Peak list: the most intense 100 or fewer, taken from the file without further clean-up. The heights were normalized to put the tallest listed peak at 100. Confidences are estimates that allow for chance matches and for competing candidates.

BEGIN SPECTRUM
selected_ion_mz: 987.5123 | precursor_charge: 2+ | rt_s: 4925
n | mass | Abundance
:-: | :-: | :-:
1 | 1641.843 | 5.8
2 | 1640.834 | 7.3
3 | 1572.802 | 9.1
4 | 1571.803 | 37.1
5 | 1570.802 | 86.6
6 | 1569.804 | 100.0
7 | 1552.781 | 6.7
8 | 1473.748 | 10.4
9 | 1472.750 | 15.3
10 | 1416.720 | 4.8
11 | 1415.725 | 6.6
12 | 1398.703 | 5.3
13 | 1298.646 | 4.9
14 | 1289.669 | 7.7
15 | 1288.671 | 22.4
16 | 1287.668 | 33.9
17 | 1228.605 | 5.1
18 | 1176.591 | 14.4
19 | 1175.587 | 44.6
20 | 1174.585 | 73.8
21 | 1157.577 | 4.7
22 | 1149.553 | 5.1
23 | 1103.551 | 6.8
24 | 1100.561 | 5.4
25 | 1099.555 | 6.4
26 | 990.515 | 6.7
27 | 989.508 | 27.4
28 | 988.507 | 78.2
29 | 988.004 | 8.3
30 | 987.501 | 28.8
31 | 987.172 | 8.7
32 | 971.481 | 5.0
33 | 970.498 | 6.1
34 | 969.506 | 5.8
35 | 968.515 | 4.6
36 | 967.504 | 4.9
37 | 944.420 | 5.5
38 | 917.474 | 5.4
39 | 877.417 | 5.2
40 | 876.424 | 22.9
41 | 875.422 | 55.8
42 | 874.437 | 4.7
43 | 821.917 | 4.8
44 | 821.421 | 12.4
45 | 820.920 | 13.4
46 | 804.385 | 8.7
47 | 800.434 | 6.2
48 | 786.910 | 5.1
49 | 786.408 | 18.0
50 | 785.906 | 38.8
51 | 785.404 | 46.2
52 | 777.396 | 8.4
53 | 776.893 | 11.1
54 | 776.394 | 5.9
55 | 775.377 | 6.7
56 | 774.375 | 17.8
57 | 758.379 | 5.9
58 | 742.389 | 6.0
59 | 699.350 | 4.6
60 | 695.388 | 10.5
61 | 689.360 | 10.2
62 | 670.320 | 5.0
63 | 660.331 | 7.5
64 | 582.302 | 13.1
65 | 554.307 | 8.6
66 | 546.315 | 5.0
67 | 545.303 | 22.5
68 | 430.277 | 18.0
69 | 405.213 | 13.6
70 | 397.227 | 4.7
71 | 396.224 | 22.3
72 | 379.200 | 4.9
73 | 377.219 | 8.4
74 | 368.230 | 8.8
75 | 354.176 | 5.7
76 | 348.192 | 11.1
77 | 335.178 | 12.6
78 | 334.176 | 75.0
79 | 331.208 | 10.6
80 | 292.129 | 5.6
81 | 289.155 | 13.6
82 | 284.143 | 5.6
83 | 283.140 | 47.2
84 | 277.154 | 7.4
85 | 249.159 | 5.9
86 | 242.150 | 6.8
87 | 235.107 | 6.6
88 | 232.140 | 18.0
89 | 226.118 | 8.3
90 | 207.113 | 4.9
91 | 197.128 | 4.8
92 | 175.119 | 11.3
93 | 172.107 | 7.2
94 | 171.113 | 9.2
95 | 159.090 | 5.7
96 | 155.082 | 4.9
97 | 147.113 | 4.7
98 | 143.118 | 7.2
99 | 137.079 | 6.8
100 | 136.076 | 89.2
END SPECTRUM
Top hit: GLYAPGQLWLTNDDVVGR (near certain)
Modifications: none
Cleavages seen: 15 of 17
Observed mass: 1973.010 Da
Stretches of unproven order: G1-L2, W9-L10
Peak annotations:
  175.119 y1
  232.140 y2
  331.208 y3
  430.277 y4
  545.303 y5
  660.331 y6
  774.375 y7
  875.422 y8
  1174.585 y10
  1287.668 y11
  1415.725 y12
  1472.750 y13
  1569.804 y14
  785.404 y14^2
  1640.834 y15
  820.920 y15^2
  171.113 b2
  334.176 b3
  405.213 b4
  800.434 b8
  970.498 y9-H2O
  971.481 y9-NH3
  1398.703 y12-NH3
  1552.781 y14-NH3
  776.394 y14-H2O^2
  776.893 y14-NH3^2
  670.320 b7-NH3
  143.118 a2
  377.219 a4
  987.501 precursor^2
  155.082 internal-PG
  207.113 internal-YA-CO
  226.118 internal-APG
  235.107 internal-YA
  242.150 internal-QL
  283.140 internal-PGQ
  354.176 internal-APGQ
  396.224 internal-PGQL
  582.302 internal-PGQLW
  695.388 internal-PGQLWL
  136.076 Imm-Y
  159.090 Imm-W
  137.079 Imm-Y iso1
  284.143 internal-PGQ iso1
  335.178 b3 iso1
  397.227 internal-PGQL iso1
  775.377 y7 iso1
  777.396 y14-NH3^2 iso1
  785.906 y14^2 iso1
  786.408 y14^2 iso2
  786.910 y14^2 iso3
  821.421 y15^2 iso1
  821.917 y15^2 iso2
  876.424 y8 iso1
  988.004 precursor^2 iso1
  1175.587 y10 iso1
  1176.591 y10 iso2
  1288.671 y11 iso1
  1289.669 y11 iso2
  1416.720 y12 iso1
  1473.748 y13 iso1
  1570.802 y14 iso1
  1571.803 y14 iso2
  1572.802 y14 iso3
  1641.843 y15 iso1
Looks chimeric with: YLALPQPDDKIQAEYIWIDGTGEGIR, charge 3, m/z 987.84; its peaks: b2 277.154, b3 348.192, y7 689.360, y8 804.385, y9 917.474, y10 1103.551

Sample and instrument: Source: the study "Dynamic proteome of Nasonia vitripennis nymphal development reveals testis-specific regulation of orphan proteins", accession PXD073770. In terms of species, the sample is from Nasonia vitripennis. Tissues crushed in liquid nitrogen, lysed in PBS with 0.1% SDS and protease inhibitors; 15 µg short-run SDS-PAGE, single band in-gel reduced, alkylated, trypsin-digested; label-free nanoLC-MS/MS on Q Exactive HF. Proteolytic enzyme: trypsin. Run on Q Exactive HF.